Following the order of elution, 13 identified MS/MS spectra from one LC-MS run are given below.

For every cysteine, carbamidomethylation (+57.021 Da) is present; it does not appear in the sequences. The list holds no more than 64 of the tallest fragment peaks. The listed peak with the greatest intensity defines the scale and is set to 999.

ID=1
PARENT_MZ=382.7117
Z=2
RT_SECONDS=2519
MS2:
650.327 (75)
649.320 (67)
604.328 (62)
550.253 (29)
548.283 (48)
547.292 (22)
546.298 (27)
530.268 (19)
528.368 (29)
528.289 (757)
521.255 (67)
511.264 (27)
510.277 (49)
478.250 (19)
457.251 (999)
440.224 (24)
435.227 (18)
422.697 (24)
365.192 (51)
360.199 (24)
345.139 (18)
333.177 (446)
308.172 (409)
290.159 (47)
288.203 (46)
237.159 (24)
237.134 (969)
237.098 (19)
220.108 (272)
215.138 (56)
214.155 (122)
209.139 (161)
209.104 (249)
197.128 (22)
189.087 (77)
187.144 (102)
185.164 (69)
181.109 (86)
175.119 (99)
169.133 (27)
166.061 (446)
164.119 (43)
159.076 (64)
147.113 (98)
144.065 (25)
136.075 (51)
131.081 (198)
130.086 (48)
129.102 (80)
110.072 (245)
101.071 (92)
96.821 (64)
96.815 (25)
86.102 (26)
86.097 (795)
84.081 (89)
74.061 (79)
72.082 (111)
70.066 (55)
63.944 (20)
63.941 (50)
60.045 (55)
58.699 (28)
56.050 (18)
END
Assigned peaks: [(175.119, "y1"), (360.199, "y4"), (457.251, "y5"), (528.289, "y6"), (333.177, "y7++"), (237.134, "b2"), (308.172, "b3"), (440.224, "y5-NH3"), (511.264, "y6-NH3"), (290.159, "b3-H2O"), (209.139, "a2"), (181.109, "internal HA-CO"), (209.104, "internal HA"), (70.066, "imm(P)"), (72.082, "imm(V)"), (110.072, "imm(H)")]
Proposed sequence: VHAPGAGR
Est. probability: 0.99
Could also be: none

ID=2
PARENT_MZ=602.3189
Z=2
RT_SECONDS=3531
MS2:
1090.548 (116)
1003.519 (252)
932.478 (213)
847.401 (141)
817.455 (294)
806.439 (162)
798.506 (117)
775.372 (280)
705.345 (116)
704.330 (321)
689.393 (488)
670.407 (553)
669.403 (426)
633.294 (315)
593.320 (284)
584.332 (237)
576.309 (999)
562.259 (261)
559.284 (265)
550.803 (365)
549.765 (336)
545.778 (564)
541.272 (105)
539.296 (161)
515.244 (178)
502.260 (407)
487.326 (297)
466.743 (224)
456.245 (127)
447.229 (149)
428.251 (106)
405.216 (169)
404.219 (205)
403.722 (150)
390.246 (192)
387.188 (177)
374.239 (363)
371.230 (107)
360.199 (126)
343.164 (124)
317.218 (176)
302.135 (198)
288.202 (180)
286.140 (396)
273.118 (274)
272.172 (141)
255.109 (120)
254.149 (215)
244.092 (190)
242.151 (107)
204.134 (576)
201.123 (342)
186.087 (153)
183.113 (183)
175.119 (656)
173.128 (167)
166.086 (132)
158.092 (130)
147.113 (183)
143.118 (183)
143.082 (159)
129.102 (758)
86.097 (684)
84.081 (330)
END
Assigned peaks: [(147.113, "y1"), (390.246, "y3"), (576.309, "y5"), (689.393, "y6"), (817.455, "y7"), (932.478, "y8"), (466.743, "y8++"), (1003.519, "y9"), (502.260, "y9++"), (1090.548, "y10"), (545.778, "y10++"), (201.123, "b2"), (387.188, "b4"), (515.244, "b5"), (129.102, "y1-H2O"), (559.284, "y5-NH3"), (183.113, "b2-H2O"), (254.149, "b3-H2O"), (173.128, "a2"), (593.320, "precursor-H2O++"), (84.081, "imm(K-NH3)"), (86.097, "imm(L/I)")]
Proposed sequence: LSADQIGESRK
Est. probability: 0.99
Could also be: none

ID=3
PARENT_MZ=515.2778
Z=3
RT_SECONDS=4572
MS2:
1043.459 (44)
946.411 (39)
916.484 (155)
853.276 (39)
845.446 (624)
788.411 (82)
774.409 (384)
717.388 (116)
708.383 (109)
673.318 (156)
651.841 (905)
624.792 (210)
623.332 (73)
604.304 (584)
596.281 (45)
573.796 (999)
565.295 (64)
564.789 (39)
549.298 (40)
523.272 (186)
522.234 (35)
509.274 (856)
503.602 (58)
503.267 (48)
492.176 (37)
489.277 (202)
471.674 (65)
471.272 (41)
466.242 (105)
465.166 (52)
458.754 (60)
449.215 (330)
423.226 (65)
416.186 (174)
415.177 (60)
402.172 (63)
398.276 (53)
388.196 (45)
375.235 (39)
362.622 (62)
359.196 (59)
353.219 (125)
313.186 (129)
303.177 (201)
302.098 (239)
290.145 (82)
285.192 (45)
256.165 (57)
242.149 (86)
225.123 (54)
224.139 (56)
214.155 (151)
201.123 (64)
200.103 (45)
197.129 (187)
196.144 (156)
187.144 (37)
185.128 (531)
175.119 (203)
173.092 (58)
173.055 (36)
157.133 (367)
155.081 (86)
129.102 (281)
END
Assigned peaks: [(175.119, "y1"), (375.235, "y3"), (549.298, "y5"), (523.272, "y9++"), (573.796, "y10++"), (623.332, "y11++"), (651.841, "y12++"), (708.383, "y13++"), (242.149, "b2"), (564.789, "y10-H2O++"), (224.139, "b2-H2O"), (225.123, "b2-NH3"), (214.155, "a2"), (509.274, "precursor-H2O+++")]
Proposed sequence: QLGVTNRPESSLSR
Est. probability: 0.99
Could also be: none
Apparently also in the isolation window: LAAGLDNVTR (2+, m/z 515.29): b2 185.128, b3 256.165, b4 313.186, y4 489.277, y5 604.304, y6 717.388, y7 774.409, y8 845.446, y9 916.484

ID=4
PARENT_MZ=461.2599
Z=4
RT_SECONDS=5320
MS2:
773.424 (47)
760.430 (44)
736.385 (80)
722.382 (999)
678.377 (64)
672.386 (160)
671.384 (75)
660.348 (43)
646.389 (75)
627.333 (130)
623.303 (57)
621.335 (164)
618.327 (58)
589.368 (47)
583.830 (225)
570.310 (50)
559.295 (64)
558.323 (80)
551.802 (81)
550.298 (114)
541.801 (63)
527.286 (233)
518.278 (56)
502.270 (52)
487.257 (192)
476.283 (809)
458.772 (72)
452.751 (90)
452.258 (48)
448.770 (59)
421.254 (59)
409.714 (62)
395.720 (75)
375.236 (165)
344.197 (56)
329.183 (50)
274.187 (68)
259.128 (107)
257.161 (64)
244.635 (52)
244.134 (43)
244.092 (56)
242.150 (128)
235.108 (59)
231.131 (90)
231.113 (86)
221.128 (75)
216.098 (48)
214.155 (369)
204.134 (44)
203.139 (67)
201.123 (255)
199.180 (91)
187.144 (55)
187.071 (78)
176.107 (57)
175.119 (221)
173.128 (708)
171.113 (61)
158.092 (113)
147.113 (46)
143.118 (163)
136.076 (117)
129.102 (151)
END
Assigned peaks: [(175.119, "y1"), (274.187, "y2"), (375.236, "y3"), (476.283, "y4"), (589.368, "y5"), (646.389, "y6"), (760.430, "y8"), (448.770, "b8++"), (541.801, "b10++"), (570.310, "b11++"), (627.333, "b13++"), (158.092, "y1-NH3"), (257.161, "y2-NH3"), (618.327, "b13-H2O++"), (242.150, "internal AGL"), (244.092, "internal GEG"), (329.183, "internal GGIT")]
Proposed sequence: RKLEQAGLGEGGGITTVR
Est. probability: 0.99
Could also be: none

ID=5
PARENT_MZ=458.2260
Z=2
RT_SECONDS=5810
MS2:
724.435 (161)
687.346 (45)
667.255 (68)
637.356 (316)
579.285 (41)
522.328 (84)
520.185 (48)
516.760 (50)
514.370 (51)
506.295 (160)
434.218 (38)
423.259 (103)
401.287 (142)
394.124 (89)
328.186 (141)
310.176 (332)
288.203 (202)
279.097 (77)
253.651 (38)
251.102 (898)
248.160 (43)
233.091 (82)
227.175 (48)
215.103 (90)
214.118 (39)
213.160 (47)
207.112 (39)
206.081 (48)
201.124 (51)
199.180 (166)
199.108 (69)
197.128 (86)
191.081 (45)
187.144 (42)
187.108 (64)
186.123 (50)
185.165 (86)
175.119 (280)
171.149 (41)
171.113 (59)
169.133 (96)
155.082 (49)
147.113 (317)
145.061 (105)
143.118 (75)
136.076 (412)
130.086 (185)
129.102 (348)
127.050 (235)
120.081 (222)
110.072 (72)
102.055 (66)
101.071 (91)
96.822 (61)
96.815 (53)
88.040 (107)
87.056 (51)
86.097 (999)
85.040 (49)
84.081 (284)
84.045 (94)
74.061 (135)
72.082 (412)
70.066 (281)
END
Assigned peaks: [(147.113, "y1"), (310.176, "y2"), (423.259, "y3"), (522.328, "y4"), (637.356, "y5"), (279.097, "b2"), (394.124, "b3"), (129.102, "y1-H2O"), (130.086, "y1-NH3"), (88.040, "a1"), (251.102, "a2"), (185.165, "internal VI-CO"), (187.108, "internal DV-CO"), (213.160, "internal VI"), (215.103, "internal DV"), (328.186, "internal DVI"), (72.082, "imm(V)"), (84.081, "imm(K-NH3)"), (86.097, "imm(L/I)"), (136.076, "imm(Y)")]
Proposed sequence: DYDVIYK
Est. probability: 0.99
Could also be: none

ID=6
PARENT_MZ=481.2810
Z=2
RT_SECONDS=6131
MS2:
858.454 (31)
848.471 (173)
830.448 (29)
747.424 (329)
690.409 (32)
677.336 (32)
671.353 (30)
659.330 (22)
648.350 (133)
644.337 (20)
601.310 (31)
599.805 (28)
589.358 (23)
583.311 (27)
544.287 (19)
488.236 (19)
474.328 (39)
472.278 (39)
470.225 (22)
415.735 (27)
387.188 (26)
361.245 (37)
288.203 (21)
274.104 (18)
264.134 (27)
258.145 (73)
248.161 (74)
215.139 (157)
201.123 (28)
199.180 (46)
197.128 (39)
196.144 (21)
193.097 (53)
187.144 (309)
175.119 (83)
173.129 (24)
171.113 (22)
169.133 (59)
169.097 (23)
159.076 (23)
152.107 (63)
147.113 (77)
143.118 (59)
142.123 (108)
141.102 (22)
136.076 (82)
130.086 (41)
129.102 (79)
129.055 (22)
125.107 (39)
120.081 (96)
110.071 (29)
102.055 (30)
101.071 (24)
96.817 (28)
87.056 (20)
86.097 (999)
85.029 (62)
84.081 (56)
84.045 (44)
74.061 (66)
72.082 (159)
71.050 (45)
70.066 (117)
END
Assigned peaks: [(147.113, "y1"), (248.161, "y2"), (361.245, "y3"), (474.328, "y4"), (589.358, "y5"), (690.409, "y6"), (747.424, "y7"), (848.471, "y8"), (215.139, "b2"), (488.236, "b5"), (129.102, "y1-H2O"), (130.086, "y1-NH3"), (415.735, "y8-H2O++"), (197.128, "b2-H2O"), (470.225, "b5-H2O"), (583.311, "b6-H2O"), (187.144, "a2"), (472.278, "precursor-H2O++"), (159.076, "internal TG"), (274.104, "internal GTD"), (387.188, "internal GTDL"), (74.061, "imm(T)"), (84.081, "imm(K-NH3)"), (86.097, "imm(L/I)")]
Proposed sequence: LTGTDLLTK
Est. probability: 0.99
Could also be: none

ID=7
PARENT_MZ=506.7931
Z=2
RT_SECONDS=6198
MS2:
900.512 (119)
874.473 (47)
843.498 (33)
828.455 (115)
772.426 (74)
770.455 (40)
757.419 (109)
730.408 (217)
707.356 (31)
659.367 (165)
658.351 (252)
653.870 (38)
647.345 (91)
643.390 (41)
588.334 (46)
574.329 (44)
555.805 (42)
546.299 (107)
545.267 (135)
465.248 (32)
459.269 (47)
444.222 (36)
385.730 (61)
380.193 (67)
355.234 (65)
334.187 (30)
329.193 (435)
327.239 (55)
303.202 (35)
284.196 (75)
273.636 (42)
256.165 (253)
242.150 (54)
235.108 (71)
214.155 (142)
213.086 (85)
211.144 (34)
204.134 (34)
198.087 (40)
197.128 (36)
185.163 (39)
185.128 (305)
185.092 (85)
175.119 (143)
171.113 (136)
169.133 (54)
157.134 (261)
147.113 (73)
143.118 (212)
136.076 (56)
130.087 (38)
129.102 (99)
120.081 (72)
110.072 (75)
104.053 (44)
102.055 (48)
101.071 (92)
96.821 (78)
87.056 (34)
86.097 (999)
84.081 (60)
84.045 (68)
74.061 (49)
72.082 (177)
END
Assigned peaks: [(175.119, "y1"), (329.193, "y3"), (444.222, "y4"), (545.267, "y5"), (658.351, "y6"), (757.419, "y7"), (828.455, "y8"), (185.128, "b2"), (256.165, "b3"), (355.234, "b4"), (157.134, "a2"), (327.239, "a4"), (185.092, "internal DP-CO"), (213.086, "internal DP"), (72.082, "imm(V)"), (74.061, "imm(T)"), (86.097, "imm(L/I)")]
Proposed sequence: ALAVLTDPGR
Est. probability: 0.99
Could also be: none
Apparently also in the isolation window: IGIAADAVGVK (2+, m/z 507.30): y1 147.113, b2 171.113, b3 284.196, y3 303.202, y6 588.334, y8 730.408, y9 843.498, y10 900.512

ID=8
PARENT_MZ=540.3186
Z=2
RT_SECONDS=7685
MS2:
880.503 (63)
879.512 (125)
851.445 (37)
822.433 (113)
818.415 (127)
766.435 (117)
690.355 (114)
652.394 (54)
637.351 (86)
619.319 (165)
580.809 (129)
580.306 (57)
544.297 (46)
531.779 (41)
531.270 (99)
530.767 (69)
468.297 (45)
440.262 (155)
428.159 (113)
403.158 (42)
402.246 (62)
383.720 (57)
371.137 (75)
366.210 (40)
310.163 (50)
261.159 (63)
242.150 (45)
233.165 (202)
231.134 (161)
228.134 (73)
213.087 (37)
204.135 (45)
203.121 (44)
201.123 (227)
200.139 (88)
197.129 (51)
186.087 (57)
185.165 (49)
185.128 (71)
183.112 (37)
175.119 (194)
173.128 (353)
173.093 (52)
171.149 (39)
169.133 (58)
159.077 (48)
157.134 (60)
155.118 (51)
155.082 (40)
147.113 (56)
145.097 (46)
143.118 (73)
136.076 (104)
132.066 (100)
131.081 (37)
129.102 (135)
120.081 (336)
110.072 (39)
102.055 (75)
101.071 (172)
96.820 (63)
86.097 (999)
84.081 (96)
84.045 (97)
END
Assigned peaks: [(175.119, "y1"), (402.246, "y3"), (652.394, "y5"), (766.435, "y6"), (383.720, "y6++"), (879.512, "y7"), (440.262, "y7++"), (201.123, "b2"), (183.112, "b2-H2O"), (173.128, "a2"), (86.097, "imm(L/I)"), (110.072, "imm(H)")]
Proposed sequence: SILNLHLNR
Est. probability: 0.99
Could also be: none

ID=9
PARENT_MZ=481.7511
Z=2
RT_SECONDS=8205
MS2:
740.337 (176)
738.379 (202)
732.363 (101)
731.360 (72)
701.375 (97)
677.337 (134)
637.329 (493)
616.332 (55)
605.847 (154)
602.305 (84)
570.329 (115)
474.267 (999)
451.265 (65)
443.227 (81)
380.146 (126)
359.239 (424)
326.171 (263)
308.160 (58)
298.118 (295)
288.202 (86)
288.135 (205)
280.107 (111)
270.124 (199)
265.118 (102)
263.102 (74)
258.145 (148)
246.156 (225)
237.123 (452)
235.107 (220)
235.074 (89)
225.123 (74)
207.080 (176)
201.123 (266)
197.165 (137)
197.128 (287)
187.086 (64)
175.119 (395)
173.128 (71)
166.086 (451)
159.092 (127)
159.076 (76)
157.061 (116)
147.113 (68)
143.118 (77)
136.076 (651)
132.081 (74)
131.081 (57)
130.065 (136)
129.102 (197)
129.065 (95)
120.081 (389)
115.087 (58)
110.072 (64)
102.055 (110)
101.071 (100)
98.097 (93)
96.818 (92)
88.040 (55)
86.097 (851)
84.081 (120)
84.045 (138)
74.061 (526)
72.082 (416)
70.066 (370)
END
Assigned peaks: [(175.119, "y1"), (246.156, "y2"), (359.239, "y3"), (474.267, "y4"), (637.329, "y5"), (738.379, "y6"), (225.123, "b2"), (326.171, "b3"), (308.160, "b3-H2O"), (84.045, "a1"), (197.128, "a2"), (380.146, "internal TYD"), (74.061, "imm(T)"), (86.097, "imm(L/I)"), (88.040, "imm(D)"), (101.071, "imm(Q)"), (136.076, "imm(Y)")]
Proposed sequence: (pyro)-QITYDLAR
Est. probability: 0.99
Could also be: none

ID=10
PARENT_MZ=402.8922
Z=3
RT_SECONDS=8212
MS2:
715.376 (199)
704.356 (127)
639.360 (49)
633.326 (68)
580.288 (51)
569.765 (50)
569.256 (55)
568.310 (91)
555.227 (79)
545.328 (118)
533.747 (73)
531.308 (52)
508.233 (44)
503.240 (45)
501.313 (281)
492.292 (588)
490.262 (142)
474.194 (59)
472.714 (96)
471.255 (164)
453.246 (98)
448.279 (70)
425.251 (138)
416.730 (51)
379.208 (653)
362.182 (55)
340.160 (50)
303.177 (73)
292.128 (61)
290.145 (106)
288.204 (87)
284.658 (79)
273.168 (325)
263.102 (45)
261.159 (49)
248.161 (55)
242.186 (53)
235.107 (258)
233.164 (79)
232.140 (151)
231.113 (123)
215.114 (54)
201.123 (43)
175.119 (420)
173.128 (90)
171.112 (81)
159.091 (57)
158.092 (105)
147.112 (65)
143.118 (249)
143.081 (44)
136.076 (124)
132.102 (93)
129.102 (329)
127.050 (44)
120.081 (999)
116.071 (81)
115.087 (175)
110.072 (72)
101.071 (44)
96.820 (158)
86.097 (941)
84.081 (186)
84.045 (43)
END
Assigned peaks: [(175.119, "y1"), (232.140, "y2"), (379.208, "y3"), (492.292, "y4"), (639.360, "y5"), (242.186, "b2"), (471.255, "b5"), (568.310, "b6"), (284.658, "b6++"), (715.376, "b7"), (158.092, "y1-NH3"), (215.114, "y2-NH3"), (362.182, "y3-NH3"), (453.246, "b5-H2O"), (233.164, "internal FL-CO"), (261.159, "internal FL"), (84.081, "imm(K-NH3)"), (86.097, "imm(L/I)"), (120.081, "imm(F)")]
Proposed sequence: LKGGDPFLFGR
Est. probability: 0.98
Could also be: none

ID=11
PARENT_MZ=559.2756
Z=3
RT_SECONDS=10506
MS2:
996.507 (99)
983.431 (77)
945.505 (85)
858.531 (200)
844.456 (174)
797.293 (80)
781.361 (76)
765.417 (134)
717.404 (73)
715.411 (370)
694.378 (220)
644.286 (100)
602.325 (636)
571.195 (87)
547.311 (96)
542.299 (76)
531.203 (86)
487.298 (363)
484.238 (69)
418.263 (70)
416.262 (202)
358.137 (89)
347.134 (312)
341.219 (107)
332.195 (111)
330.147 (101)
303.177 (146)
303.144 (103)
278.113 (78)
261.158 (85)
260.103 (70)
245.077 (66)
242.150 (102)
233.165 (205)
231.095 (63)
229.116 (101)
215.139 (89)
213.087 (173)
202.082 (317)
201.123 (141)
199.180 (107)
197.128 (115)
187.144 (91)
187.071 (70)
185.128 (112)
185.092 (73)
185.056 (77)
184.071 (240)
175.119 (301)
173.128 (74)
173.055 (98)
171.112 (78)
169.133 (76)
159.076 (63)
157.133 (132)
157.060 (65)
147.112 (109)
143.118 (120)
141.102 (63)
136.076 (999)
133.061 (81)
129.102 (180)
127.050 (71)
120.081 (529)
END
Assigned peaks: [(175.119, "y1"), (303.177, "y2"), (416.262, "y3"), (487.298, "y4"), (602.325, "y5"), (715.411, "y6"), (844.456, "y7"), (945.505, "y8"), (202.082, "b2"), (531.203, "b5"), (644.286, "b6"), (184.071, "b2-H2O"), (185.056, "b2-NH3")]
Proposed sequence: SNVDDLSTELDALQR
Est. probability: 0.99
Could also be: none

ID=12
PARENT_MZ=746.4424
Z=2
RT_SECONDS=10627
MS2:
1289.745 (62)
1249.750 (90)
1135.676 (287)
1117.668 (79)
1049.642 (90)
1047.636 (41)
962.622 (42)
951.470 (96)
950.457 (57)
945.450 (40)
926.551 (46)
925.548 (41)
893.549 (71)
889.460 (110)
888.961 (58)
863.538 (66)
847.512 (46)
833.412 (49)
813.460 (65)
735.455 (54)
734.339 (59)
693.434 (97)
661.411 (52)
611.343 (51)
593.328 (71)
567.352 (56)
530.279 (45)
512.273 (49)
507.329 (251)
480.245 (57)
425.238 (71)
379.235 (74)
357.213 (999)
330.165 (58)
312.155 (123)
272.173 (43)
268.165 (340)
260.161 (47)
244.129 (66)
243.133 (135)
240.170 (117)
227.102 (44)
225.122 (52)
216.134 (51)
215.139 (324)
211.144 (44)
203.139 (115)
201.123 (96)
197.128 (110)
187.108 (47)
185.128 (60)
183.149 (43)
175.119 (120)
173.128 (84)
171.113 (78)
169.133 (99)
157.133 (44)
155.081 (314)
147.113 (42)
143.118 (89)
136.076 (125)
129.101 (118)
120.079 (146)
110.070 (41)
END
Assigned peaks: [(203.139, "y2"), (260.161, "y3"), (357.213, "y4"), (567.352, "y6"), (735.455, "y8"), (863.538, "y9"), (962.622, "y10"), (1049.642, "y11"), (1249.750, "y13"), (243.133, "b2"), (330.165, "b3"), (530.279, "b5"), (925.548, "b9"), (1135.676, "b11"), (1289.745, "b13"), (185.128, "y2-H2O"), (225.122, "b2-H2O"), (312.155, "b3-H2O"), (425.238, "b4-H2O"), (512.273, "b5-H2O"), (611.343, "b6-H2O"), (1117.668, "b11-H2O"), (215.139, "a2"), (143.118, "internal GL-CO"), (155.081, "internal PG"), (171.113, "internal GL"), (173.128, "internal IS-CO"), (183.149, "internal PL-CO"), (187.108, "internal SV"), (201.123, "internal IS"), (211.144, "internal PL"), (268.165, "internal LPG"), (379.235, "internal PAPL"), (926.551, "b9 iso1")]
Proposed sequence: EISLSVKPAPLPGLA
Est. probability: 0.99
Could also be: none

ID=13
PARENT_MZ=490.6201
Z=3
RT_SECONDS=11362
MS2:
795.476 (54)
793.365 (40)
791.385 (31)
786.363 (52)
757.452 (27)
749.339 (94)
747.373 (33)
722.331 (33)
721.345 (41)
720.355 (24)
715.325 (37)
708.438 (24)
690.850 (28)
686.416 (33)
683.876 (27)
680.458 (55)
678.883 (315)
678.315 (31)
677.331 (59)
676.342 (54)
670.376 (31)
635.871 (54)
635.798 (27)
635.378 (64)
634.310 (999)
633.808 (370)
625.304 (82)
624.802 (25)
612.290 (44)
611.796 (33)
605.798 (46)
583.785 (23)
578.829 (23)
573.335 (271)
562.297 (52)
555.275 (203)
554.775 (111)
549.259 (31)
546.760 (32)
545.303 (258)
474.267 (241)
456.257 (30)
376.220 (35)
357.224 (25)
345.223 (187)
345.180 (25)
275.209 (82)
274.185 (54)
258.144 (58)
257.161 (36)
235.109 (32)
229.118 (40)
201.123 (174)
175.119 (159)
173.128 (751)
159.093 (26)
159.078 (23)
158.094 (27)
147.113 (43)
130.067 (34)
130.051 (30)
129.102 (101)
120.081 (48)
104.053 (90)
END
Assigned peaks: [(147.113, "y1"), (376.220, "y3"), (562.297, "y4"), (677.331, "y5"), (578.829, "y9++"), (635.378, "y10++"), (678.883, "y11++"), (201.123, "b2"), (680.458, "b6"), (129.102, "y1-H2O"), (257.161, "y2-H2O"), (258.144, "y2-NH3"), (670.376, "y11-NH3++"), (173.128, "a2"), (357.224, "internal SLR"), (159.093, "imm(W)")]
Proposed sequence: LSLRPLLDWTQK
Est. probability: 0.99
Could also be: none
Apparently also in the isolation window: LDDGSLNAIVEAVR (3+, m/z 491.26): y1 175.119, b2 229.118, y2 274.185, y3 345.223, y4 474.267, y5 573.335, y6 686.416, b7 715.325, y7 757.452, b8 786.363

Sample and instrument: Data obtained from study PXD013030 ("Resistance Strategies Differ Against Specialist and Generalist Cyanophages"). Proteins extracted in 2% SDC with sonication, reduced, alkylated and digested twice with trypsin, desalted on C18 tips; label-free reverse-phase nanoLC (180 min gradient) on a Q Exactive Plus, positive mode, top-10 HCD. Experimental condition: organism: Synechococcus; treatment: uninfected. Protein digestion was performed with trypsin. For these spectra the fragmentation method was HCD.